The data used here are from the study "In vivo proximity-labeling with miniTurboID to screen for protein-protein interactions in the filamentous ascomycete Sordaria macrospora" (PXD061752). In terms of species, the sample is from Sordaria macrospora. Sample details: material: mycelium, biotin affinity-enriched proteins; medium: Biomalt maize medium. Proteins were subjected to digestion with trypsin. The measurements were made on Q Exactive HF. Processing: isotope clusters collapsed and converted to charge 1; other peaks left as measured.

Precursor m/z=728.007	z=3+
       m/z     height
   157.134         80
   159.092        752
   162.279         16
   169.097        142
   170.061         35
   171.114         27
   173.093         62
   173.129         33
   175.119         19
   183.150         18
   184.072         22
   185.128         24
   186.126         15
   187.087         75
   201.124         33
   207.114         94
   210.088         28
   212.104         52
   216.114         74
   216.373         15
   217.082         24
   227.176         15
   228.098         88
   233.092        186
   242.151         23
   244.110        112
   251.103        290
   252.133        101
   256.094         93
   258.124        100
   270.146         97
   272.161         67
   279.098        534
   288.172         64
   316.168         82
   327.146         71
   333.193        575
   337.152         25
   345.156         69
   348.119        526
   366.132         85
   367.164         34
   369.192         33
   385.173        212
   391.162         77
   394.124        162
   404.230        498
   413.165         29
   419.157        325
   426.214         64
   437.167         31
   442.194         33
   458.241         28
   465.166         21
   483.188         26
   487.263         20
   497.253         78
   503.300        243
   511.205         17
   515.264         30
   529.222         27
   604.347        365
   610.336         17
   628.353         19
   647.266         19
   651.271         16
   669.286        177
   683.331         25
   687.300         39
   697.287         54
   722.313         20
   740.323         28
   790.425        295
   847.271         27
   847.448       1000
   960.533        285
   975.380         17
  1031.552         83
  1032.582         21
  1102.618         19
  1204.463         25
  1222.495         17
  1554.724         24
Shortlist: {"YDSAPATDGS[+27.9949]GTALGWTVAWK": "35%", "YDSAPAT[+27.9949]DGSGTALGWTVAWK": "20%", "YDSAPATDGSGT[+27.9949]ALGWTVAWK": "10%"}
Too few site-determining ions to place the modification firmly.
Measured neutral mass: 2180.999 Da
Labelled peaks for the first candidate: 157.134: int AL-CO; 159.092: immonium W; 169.097: int AP; 171.114: int LG; 173.093: int AT; 173.129: int TV-CO; 185.128: int AL; 201.124: int TV; 216.114: int GW-CO; 217.082: int TD; 242.151: int ALG; 244.110: int GW; 251.103: a2; 252.133: int PAT-H2O; 258.124: int AW; 270.146: int PAT; 272.161: int TVA; 279.098: b2; 316.168: y2-NH3; 327.146: int GWT-H2O; 333.193: y2; 345.156: int GWT; 348.119: b3-H2O; 366.132: b3; 385.173: int PATD; 404.230: y3; 419.157: b4-H2O; 437.167: b4; 442.194: int PATDG; 458.241: int LGWT; 503.300: y4; 604.347: y5; 790.425: y6; 847.448: y7; 960.533: y8; 975.380: b10-H2O; 1222.495: b13